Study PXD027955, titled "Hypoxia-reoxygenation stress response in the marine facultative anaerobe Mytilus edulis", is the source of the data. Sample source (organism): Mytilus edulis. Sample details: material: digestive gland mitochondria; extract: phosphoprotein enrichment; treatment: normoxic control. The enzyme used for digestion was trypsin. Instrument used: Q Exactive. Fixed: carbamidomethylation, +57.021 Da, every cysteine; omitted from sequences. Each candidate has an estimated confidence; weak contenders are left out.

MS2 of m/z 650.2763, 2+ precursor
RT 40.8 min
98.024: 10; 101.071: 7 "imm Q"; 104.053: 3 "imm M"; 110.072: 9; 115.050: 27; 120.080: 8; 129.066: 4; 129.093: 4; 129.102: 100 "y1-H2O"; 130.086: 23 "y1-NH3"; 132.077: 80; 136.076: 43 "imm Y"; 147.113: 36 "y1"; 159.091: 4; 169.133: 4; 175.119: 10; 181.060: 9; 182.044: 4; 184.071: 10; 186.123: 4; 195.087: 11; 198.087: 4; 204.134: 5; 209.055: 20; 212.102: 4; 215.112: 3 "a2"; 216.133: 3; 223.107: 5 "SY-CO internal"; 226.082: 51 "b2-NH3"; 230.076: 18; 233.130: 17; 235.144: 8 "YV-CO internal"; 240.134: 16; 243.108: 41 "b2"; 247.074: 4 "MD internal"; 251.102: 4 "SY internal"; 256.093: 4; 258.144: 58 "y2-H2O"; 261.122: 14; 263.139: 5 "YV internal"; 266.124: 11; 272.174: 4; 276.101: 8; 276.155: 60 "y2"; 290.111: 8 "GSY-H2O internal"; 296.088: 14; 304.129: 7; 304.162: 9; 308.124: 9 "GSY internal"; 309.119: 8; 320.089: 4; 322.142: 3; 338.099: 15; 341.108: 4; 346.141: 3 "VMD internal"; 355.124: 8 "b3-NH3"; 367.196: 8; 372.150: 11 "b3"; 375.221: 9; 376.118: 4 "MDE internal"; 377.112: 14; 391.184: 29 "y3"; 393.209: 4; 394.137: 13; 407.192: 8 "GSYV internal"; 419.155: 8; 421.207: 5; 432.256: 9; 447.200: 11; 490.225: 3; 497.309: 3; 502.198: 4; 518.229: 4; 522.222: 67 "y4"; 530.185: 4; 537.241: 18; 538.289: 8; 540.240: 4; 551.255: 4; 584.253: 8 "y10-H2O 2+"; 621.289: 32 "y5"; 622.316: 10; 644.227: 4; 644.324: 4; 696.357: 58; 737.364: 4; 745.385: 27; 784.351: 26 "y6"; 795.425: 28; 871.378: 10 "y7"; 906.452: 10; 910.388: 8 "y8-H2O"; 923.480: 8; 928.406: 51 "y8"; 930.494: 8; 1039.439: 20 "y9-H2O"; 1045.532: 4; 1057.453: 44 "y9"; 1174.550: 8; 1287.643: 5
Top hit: NQEGSYVMDEK
Certainty: secure
Formula: C53H82N14O22S
Theoretical neutral mass: 1298.5449 Da
Mass error: -5.3 ppm
Bonds covered: 9 of 10
Residues whose order the peaks leave open: N1-Q2